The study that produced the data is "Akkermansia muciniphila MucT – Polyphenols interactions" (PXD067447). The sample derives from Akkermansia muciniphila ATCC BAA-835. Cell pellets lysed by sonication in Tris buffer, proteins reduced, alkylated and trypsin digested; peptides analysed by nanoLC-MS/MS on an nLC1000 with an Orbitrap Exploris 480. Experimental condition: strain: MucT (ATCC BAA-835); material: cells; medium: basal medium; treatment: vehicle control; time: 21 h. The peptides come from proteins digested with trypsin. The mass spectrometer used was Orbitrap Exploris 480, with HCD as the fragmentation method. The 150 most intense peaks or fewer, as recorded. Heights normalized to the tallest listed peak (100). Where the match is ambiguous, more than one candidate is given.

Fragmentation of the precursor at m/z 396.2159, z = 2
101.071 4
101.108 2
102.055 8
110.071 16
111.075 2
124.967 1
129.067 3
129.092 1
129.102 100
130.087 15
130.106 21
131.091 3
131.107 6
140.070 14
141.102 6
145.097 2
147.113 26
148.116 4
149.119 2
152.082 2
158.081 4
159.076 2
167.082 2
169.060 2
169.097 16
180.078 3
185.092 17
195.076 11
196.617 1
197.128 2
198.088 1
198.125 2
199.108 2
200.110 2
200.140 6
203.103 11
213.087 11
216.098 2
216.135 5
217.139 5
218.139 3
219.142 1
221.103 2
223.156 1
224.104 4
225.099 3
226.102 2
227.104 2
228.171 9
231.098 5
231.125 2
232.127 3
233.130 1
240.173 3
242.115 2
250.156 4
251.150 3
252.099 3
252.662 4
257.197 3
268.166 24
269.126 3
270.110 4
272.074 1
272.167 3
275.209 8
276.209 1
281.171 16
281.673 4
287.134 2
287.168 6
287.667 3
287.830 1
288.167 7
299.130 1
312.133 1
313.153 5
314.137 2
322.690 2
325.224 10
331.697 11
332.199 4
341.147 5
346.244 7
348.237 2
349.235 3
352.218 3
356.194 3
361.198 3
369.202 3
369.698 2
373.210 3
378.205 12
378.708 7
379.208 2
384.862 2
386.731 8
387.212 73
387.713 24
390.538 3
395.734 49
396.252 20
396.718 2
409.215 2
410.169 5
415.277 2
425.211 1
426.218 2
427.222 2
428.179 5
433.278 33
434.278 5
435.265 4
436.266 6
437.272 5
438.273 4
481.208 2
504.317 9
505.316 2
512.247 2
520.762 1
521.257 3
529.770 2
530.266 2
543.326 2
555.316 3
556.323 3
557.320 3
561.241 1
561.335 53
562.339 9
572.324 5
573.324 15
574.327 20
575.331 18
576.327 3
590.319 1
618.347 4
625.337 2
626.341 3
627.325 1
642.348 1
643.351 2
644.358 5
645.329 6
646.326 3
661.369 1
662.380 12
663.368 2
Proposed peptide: ETGASAKK
Posterior probability: 99%
Error: -1.6 ppm; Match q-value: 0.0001; Source protein: GatB/YqeY domain protein (Amuc_0067, B2ULC3); Protein positions: 120-127; Organism: Akkermansia muciniphila; Neutral mass: 790.417 Da; Order not shown by the fragments: none
Peaks accounted for: internal-GA-28 (101.071), Imm-K (101.108), a1 (102.055), internal-GA (129.067), y1-18 (129.102), y1-17 (130.087), y1-18 13C (130.106), y1-17 13C (131.091), y1 (147.113), y1 13C (148.116), internal-TG (159.076), internal-GAS-18 (198.088), internal-AK (200.140), a2 (203.103), b2-18 (213.087), internal-GAS (216.098), b2 (231.098), y5(2+) (252.662), y2-18 (257.197), b3-18 (270.110), y6-18(2+) (272.167), y2 (275.209), y2 13C (276.209), y6(2+) (281.171), y6(2+) 13C (281.673), internal-GASA (287.134), y7-18(2+) (322.690), y7(2+) (331.697), y7(2+) 13C (332.199), b4-18 (341.147), y3 (346.244), parent-18(2+) (387.212), parent-18(2+) 13C (387.713), b5-18 (428.179), y4 (433.278), y4 13C (434.278), y5 (504.317), y5 13C (505.316), y6-18 (543.326), y6 (561.335), y6 13C (562.339), b7 (645.329), y7 (662.380)